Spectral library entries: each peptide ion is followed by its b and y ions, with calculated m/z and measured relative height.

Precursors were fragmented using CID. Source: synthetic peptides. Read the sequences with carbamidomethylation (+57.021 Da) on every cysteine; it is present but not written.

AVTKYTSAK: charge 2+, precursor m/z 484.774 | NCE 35
147.113 4 y1
171.113 9 b2
200.631 1 b4^2
218.150 2 y2
272.160 4 b3
305.182 4 y3
349.198 3 y6^2
400.255 100 b4
406.230 10 y4
411.721 5 b8^2
449.256 13 y8^2
563.319 4 b5
569.293 43 y5
664.366 3 b6
697.388 17 y6
751.398 3 b7
798.436 57 y7
822.436 10 b8

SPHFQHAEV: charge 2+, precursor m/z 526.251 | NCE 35
403.191 2 b7^2
434.209 100 y7^2
467.712 20 b8^2
730.352 2 y6
734.337 1 b6
805.374 2 b7
867.411 1 y7

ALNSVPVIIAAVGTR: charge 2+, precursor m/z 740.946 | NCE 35
299.171 2 b3
333.188 1 y3
432.257 1 y4
450.287 2 y9^2
485.272 18 b5
503.294 3 y5
574.331 2 y6
648.885 2 y13^2
687.415 2 y7
978.598 3 b10
996.620 100 y10
1148.704 1 b12

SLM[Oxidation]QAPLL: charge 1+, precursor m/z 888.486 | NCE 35
342.239 2 y3
348.159 1 b3
413.276 4 y4
476.217 2 b4
541.334 3 y5
547.254 100 b5
644.307 2 b6
688.370 5 y6
757.391 26 b7

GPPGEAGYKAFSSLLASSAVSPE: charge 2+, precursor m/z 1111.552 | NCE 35
332.145 10 y3
431.214 1 y4
438.198 6 b5
502.251 3 y5
509.235 9 b6
538.264 1 b11^2
566.257 3 b7
581.780 2 b12^2
589.283 3 y6
676.315 7 y7
681.838 4 b14^2
729.320 26 b8
738.380 5 b15^2
747.352 11 y8
773.899 5 b16^2
817.415 12 b17^2
828.928 5 y16^2
857.415 27 b9
860.436 15 y9
892.957 6 y18^2
896.449 24 b19^2
928.452 38 b10
945.983 48 b20^2
957.478 14 y19^2
973.520 12 y10
985.989 5 y20^2
989.499 100 b21^2
1034.515 22 y21^2
1038.026 37 b22^2
1060.552 13 y11
1075.521 38 b11
1083.042 7 y22^2
1147.584 6 y12
1162.553 41 b12
1249.585 34 b13
1294.652 15 y13
1362.669 56 b14
1365.690 9 y14
1475.753 68 b15
1493.785 14 y15
1546.790 52 b16
1633.822 25 b17
1656.848 5 y16
1713.869 9 y17
1720.854 14 b18
1784.906 8 y18
1791.891 12 b19
1890.960 46 b20
1970.971 2 y20
1977.992 26 b21

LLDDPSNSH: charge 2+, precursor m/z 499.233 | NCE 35
227.175 30 b2
243.109 2 y2
342.202 12 b3
357.152 1 y3
386.149 2 y7^2
442.691 7 y8^2
444.184 2 y4
457.229 28 b4
541.237 45 y5
554.282 1 b5
656.263 16 y6
755.357 1 b7
771.290 100 y7
884.374 4 y8

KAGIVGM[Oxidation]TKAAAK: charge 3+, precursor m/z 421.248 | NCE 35
147.113 4 y1
200.139 2 b2
218.150 2 y2
244.663 2 y5^2
257.161 1 b3
263.671 2 b6^2
295.187 1 y6^2
337.189 2 b7^2
360.224 5 y4
368.705 5 y7^2
370.245 5 b4
387.713 4 b8^2
397.215 13 y8^2
446.750 12 y9^2
451.760 3 b9^2
469.313 100 b5
487.279 8 b10^2
488.319 5 y5
503.292 4 y10^2
522.797 12 b11^2
526.335 8 b6
531.802 42 y11^2
558.316 14 b12^2
567.321 92 y12^2
589.367 4 y6
673.370 1 b7
793.424 4 y8
892.492 1 y9

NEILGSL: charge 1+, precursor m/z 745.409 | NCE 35
219.134 2 y2
244.093 17 b2
276.155 2 y3
357.177 100 b3
389.239 36 y4
470.261 72 b4
502.324 38 y5
527.282 39 b5
614.314 98 b6
631.366 3 y6

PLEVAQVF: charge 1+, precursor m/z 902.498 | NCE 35
340.187 7 b3
393.213 2 y3
439.255 16 b4
464.250 2 y4
510.292 11 b5
563.319 2 y5
638.351 37 b6
692.361 4 y6
737.419 100 b7

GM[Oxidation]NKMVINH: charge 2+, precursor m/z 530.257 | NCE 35
156.077 38 y1
205.064 10 b2
224.105 3 b4^2
270.120 55 y2
319.107 14 b3
371.207 3 y6^2
383.204 59 y3
428.229 17 y7^2
447.202 21 b4
452.723 7 b8^2
482.272 45 y4
501.747 17 y8^2
578.242 17 b5
613.313 76 y5
677.311 45 b6
741.408 14 y6
790.395 86 b7
855.451 24 y7
904.438 100 b8

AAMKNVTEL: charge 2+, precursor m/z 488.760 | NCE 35
143.081 2 b2
261.145 16 y2
274.122 3 b3
352.203 2 y6^2
358.692 6 b7^2
362.192 27 y3
402.217 6 b4
417.723 29 y7^2
423.213 72 b8^2
453.242 6 y8^2
461.261 2 y4
516.260 2 b5
575.304 10 y5
615.328 40 b6
703.398 14 y6
716.376 60 b7
834.439 27 y7
845.419 100 b8

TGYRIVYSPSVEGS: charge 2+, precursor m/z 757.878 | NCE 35
292.114 4 y3
391.182 3 y4
427.232 2 b7^2
470.748 5 b8^2
478.214 6 y5
519.274 2 b9^2
562.790 4 b10^2
575.267 61 y6
591.325 12 b5
597.312 3 y11^2
612.325 11 b11^2
662.299 80 y7
676.846 70 b12^2
678.843 4 y12^2
690.393 48 b6
705.357 43 b13^2
707.354 9 y13^2
825.362 28 y8
853.457 100 b7
924.431 8 y9
940.489 80 b8
1037.515 3 y10
1124.573 7 b10
1193.616 2 y11
1223.642 38 b11
1352.684 2 b12

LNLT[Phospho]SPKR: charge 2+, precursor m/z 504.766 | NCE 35
175.119 12 y1
228.134 49 b2
244.153 4 y4^2
303.214 2 y2
334.660 3 y5^2
341.218 15 b3
391.202 12 y6^2
400.267 49 y3
417.710 2 b7^2
448.223 26 y7^2
487.299 100 y4
522.232 3 b4
609.264 5 b5
668.313 16 y5
781.397 18 y6
834.412 6 b7
895.440 1 y7